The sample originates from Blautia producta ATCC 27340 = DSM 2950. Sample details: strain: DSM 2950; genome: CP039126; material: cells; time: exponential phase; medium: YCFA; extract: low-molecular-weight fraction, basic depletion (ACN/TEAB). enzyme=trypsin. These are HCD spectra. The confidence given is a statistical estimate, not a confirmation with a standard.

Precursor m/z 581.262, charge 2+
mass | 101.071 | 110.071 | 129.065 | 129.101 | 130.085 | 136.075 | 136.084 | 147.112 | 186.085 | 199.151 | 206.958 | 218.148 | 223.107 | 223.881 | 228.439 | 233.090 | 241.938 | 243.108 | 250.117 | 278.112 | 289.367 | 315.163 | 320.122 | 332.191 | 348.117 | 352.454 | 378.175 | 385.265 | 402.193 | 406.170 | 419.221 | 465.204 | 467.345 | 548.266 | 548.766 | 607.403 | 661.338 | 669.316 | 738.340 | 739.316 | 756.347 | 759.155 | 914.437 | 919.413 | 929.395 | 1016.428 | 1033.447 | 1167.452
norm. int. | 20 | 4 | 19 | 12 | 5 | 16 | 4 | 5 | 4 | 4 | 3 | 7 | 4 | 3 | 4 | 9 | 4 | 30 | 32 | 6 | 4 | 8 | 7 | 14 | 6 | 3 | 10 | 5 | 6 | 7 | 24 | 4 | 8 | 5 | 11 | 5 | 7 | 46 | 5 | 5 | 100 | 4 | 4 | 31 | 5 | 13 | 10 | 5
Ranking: {"GANYSSYSNAK": "99%"}
Elemental formula: C49H72N14O19
Explained intensity: 78%
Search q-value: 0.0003
Organism: Blautia producta
Observed mass: 1160.509 Da
Assigned peaks:
| m/z | ion |
|---|---|
| 147.112 | y1 |
| 218.148 | y2 |
| 332.191 | y3 |
| 419.221 | y4 |
| 669.316 | y6 |
| 756.347 | y7 |
| 919.413 | y8 |
| 1033.447 | y9 |
| 129.065 | b2 |
| 243.108 | b3 |
| 406.170 | b4 |
| 129.101 | y1-H2O |
| 130.085 | y1-NH3 |
| 315.163 | y3-NH3 |
| 402.193 | y4-NH3 |
| 738.340 | y7-H2O |
| 739.316 | y7-NH3 |
| 1016.428 | y9-NH3 |
| 101.071 | a2 |
| 378.175 | a4 |
| 186.085 | internal AN |
| 250.117 | internal NY-CO |
| 278.112 | internal NY |
| 136.075 | immonium Y |